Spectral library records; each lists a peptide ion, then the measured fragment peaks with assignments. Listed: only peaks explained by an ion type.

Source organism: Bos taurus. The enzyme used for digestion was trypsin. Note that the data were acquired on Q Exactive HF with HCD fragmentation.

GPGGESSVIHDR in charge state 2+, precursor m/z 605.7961
- 175.119(999) "y1"
- 110.071(268) "H immonium"
- 813.417(267) "y7"
- 1056.500(257) "y10"
- 158.092(202) "y1-NH3"
- 155.081(144) "b2"
- 577.276(142) "y11 2+"
- 127.087(129) "a2"
- 726.388(107) "y6"
- 427.204(104) "y3"
- 540.286(102) "y4"
- 112.086(71) "R-NH3 immonium"
- 999.483(69) "y9"
- 272.135(66) "y2-H2O"
- 212.105(58) "b3"
- 269.123(55) "b4"
Confidence in the match: 99%